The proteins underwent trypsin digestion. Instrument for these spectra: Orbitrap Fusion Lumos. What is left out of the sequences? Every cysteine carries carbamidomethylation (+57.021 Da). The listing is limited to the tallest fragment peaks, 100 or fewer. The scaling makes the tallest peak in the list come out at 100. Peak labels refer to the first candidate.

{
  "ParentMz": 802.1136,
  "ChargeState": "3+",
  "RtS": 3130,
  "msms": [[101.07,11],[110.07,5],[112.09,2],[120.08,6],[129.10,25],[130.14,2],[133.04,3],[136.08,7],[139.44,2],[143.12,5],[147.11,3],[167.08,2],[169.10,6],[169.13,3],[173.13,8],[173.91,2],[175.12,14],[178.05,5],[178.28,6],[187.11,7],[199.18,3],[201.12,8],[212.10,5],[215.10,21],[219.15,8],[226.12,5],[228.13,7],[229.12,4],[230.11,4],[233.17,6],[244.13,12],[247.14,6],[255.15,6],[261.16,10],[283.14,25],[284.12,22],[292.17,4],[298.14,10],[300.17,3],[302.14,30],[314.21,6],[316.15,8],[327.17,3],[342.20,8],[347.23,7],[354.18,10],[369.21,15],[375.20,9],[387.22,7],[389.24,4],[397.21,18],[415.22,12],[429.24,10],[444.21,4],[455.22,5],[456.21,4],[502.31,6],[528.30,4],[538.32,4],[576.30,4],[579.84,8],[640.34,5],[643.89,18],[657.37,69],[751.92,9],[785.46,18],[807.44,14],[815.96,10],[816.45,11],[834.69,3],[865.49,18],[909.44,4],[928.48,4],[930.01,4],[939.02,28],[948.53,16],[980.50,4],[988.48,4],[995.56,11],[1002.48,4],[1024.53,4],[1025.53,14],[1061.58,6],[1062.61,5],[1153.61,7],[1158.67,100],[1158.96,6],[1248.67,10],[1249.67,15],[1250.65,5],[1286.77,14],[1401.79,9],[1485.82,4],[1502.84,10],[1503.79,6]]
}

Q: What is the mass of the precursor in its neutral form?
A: By the relation M = (m/z − 1.00728) × 3, M is 2403.319 Da.

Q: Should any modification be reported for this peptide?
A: No.

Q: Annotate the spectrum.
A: y(10) 1158.67; y(6) 657.37; b(3) 302.14; y(16)^2 939.02; PGQ internal 283.14; b(3)-H2O 284.12; b(2) 215.10; y(7) 785.46; y(11)^2 643.89; b(4)-H2O 397.21; y(15)^2 865.49; y(8) 948.53; y(1) 175.12; y(11) 1286.77; y(14)-NH3^2 807.44; b(4) 415.22; DK internal 244.13; y(17)^2 995.56; imm. Q 101.07; DSL-H2O internal 298.14; y(13) 1502.84; IF internal 261.16; DSLI internal 429.24; y(14)^2 815.96; y(12) 1401.79; FVQ internal 375.20; y(13)^2 751.92; SL internal 201.12; SL-CO internal 173.13; y(10)^2 579.84; DSL internal 316.15; FV-CO internal 219.15; imm. Y 136.08; a(2) 187.11; VQ internal 228.13; a(4) 387.22; SLI internal 314.21; KPIY internal 502.31; IF-CO internal 233.17; FV internal 247.14; imm. F 120.08; y(6)-NH3 640.34; QT-H2O internal 212.10; y(16)-H2O^2 930.01; QT internal 230.11; b(5) 528.30; YK internal 292.17; y(13)-NH3 1485.82; imm. R-NH3 112.09

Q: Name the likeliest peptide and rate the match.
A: VDSLIFVQTDKPIYKPGQTVR [0.99]

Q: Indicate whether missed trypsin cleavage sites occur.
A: None present.

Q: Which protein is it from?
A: Pregnancy zone protein-like isoform X1 (LOC113922136, A0A6J2D000), residues 122 to 142.

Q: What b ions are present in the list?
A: b2, b3, b4 and b5.